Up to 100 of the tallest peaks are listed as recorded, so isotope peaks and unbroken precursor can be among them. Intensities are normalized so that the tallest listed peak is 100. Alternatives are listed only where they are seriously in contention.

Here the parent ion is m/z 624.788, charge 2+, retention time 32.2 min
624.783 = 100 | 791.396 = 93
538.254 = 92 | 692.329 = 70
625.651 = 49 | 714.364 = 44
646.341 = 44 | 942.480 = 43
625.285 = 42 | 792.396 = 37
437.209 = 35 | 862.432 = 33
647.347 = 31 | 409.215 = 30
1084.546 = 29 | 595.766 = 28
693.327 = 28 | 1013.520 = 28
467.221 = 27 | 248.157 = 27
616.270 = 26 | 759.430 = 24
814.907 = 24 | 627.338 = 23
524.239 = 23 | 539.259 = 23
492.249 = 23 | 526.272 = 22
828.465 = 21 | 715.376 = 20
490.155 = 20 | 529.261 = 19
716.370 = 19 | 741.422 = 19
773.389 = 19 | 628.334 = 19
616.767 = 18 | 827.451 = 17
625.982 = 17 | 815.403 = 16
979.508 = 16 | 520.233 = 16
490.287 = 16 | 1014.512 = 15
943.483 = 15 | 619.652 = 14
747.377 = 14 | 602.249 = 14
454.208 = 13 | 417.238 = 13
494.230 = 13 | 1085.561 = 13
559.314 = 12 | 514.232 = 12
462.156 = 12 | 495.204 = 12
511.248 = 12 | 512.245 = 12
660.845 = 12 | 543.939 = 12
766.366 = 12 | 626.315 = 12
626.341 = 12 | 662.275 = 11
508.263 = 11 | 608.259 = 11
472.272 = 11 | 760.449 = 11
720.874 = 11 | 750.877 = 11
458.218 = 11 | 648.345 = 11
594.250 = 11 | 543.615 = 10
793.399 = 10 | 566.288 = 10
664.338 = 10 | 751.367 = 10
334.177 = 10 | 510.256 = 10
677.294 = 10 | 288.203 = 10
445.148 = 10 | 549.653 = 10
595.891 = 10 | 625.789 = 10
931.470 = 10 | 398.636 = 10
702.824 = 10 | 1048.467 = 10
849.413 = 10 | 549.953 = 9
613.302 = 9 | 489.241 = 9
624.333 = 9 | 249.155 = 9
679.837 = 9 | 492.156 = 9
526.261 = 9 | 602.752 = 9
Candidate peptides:
  DGN(-17.03)GYISAAELR - low
Measured neutral mass: 1247.561 Da
Ion assignments:
m/z 288.20: y2+
m/z 417.24: y3+
m/z 462.16: a5+
m/z 490.16: b5+
m/z 559.31: y5+
m/z 616.27: parent-NH3++
m/z 616.77: parent-NH3++ M+1
m/z 628.33: y6-H2O+
m/z 646.34: y6+
m/z 647.35: y6+ M+1
m/z 648.35: y6+ M+2
m/z 741.42: y7-H2O+
m/z 759.43: y7+
m/z 979.51: y9+

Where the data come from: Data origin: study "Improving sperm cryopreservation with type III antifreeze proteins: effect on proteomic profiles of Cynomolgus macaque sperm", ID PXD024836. The protein sample was treated with trypsin for digestion. The peptides were measured on timsTOF Pro.